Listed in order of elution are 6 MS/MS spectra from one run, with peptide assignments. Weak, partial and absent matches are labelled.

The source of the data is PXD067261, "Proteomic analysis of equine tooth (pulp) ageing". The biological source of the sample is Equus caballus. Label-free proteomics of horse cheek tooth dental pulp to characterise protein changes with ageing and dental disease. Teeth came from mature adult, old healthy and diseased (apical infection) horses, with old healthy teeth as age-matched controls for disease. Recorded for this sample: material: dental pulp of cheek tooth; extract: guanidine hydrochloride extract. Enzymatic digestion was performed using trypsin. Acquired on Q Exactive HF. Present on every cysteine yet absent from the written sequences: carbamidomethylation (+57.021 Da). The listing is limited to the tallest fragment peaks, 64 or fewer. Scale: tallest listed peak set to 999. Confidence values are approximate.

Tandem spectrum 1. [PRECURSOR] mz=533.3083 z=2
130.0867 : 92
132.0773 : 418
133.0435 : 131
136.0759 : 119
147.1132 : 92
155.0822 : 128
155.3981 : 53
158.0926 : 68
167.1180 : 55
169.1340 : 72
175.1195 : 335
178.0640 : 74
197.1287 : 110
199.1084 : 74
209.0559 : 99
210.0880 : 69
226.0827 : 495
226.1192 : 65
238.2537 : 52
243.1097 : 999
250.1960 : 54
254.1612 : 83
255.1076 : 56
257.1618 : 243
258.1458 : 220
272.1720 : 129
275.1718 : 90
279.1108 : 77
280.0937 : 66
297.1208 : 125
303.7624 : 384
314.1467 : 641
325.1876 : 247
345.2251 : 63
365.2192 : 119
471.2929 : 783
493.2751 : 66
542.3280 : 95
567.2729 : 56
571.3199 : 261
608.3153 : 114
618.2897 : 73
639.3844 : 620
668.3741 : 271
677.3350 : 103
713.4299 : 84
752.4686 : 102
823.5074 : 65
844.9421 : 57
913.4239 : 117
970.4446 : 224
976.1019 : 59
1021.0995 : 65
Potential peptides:
* NQALPAPVQK	near certain, 99%
Bond coverage: 7 of 9
Marked peaks:
130.0867 y1-NH3
147.1132 y1
169.1340 int. PV-CO
197.1287 int. PV
226.0827 b2-NH3
243.1097 b2
257.1618 y2-H2O
258.1458 y2-NH3
275.1718 y2
297.1208 b3-NH3
314.1467 b3
325.1876 int. PVQ
365.2192 int. PAPV
471.2929 y4
493.2751 int. PAPVQ
542.3280 y5
639.3844 y6
752.4686 y7
823.5074 y8

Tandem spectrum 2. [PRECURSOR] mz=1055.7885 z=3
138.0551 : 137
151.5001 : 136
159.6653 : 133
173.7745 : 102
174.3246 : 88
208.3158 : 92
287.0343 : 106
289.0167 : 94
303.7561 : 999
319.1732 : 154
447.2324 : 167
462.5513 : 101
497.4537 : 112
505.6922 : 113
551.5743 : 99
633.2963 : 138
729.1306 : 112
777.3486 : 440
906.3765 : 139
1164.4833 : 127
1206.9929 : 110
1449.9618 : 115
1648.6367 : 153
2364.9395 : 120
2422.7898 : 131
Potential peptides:
* VGFSQSEAVPGEGSPSPEEEEEEGSGEGASGR as its M+1 isotope	toss-up, 60%
Marked peaks:
319.1732 y3
447.2324 y5
633.2963 y7
777.3486 y9
1164.4833 y12
1206.9929 y25-NH3++

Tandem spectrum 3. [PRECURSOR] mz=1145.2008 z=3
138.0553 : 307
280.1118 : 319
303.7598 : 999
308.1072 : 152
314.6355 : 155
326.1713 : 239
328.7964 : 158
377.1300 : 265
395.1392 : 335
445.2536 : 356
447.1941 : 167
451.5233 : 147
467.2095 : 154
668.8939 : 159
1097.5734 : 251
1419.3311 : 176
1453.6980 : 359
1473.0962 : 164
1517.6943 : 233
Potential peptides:
* CFSIDNPGYEPEVVAVHPSGDM[Oxidation]VAVGGADGNVR as its M+2 isotope	toss-up, 40%
* CFSIDNPGYEPEVVAVHP[Oxidation]SGDMVAVGGADGNVR as its M+2 isotope	long shot, 10%
* CFSIDNP[Oxidation]GYEPEVVAVHPSGDMVAVGGADGNVR as its M+2 isotope	long shot, 10%
The site of the modification is ambiguous.
Marked peaks for the first candidate:
280.1118 a2
308.1072 b2
326.1713 int. PEV
377.1300 b3-H2O
395.1392 b3
445.2536 y4
1097.5734 y12-CH4SO
1453.6980 y29-H2O++
1517.6943 y16

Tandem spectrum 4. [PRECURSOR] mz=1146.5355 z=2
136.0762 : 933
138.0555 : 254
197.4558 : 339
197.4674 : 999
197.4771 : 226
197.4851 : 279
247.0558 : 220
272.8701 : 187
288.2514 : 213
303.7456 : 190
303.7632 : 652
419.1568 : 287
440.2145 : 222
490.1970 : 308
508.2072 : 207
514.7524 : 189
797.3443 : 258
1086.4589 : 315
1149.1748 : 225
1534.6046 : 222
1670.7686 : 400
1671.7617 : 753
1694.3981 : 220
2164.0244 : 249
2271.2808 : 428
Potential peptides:
* SAYDALPSSTIVSMASCASGSTK as its M+1 isotope	toss-up, 60%
Marked peaks:
136.0762 immonium Y
419.1568 b4-H2O
490.1970 b5-H2O
508.2072 b5
797.3443 y8
1086.4589 y11
1670.7686 y17
1671.7617 y17 isotope

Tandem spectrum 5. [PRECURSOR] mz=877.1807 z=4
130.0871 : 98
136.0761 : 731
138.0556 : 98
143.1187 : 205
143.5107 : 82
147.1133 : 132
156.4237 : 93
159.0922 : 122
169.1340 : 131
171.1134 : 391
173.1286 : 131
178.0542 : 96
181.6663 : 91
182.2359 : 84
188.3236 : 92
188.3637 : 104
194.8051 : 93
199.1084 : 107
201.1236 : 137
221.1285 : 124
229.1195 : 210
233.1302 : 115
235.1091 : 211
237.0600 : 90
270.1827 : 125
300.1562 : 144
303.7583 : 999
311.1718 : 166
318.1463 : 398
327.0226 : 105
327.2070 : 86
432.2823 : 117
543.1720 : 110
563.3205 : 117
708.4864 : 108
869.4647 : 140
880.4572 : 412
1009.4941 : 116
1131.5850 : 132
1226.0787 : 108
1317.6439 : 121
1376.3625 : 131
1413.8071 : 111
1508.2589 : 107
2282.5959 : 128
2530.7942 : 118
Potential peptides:
* GLVEPVNIVDN[Deamidated]GDGTHTVTYTPSQEGPYMVSVK as its M+1 isotope	toss-up, 45%
* GLVEPVN[Deamidated]IVDNGDGTHTVTYTPSQEGPYMVSVK as its M+1 isotope	long shot, 10%
Marked peaks for the first candidate:
130.0871 y1-NH3
136.0761 immonium Y
143.1187 a2
147.1133 y1
171.1134 b2
270.1827 b3
311.1718 int. PVN
318.1463 int. GPY
432.2823 y4
563.3205 y5
880.4572 y8
1009.4941 y9
1226.0787 y23-H2O++

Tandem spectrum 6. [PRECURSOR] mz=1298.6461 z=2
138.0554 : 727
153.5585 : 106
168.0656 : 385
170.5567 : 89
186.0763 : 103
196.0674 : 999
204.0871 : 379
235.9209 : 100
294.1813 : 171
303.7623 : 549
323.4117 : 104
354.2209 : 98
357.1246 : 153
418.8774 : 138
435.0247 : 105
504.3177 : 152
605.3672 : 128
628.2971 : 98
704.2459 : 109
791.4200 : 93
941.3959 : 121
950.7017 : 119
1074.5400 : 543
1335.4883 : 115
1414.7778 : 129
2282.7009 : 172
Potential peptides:
* QMNYSTNTQIQVLPEGGETPIFK as its M+1 isotope	very likely, 85%
Bond coverage: 6 of 22
From protein: Scinderin (SCIN, A0A3Q2KS36)
Species: Equus caballus
Marked peaks:
294.1813 y2
357.1246 b3-NH3
504.3177 y4
605.3672 y5
791.4200 y7
1074.5400 y10
1414.7778 y13